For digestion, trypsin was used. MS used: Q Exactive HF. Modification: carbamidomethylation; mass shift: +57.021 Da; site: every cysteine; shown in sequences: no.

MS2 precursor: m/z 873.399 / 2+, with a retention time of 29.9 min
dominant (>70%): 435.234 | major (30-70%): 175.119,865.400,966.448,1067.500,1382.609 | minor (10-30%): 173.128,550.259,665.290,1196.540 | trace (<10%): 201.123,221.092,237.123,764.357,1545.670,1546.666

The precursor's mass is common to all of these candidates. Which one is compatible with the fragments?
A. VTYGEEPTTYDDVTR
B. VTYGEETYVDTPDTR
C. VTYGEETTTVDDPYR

Option C. Ion matches (b and y): 7 for A, 8 for B and 12 for C.

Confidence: 99%
Peak labels:
  175.119 y1+
  435.234 y3+
  665.290 y5+
  764.357 y6+
  865.400 y7+
  966.448 y8+
  1067.500 y9+
  1382.609 y12+
  1545.670 y13+
  201.123 b2+
  550.259 b5+
  1196.540 b11+
  173.128 a2+
  221.092 int YG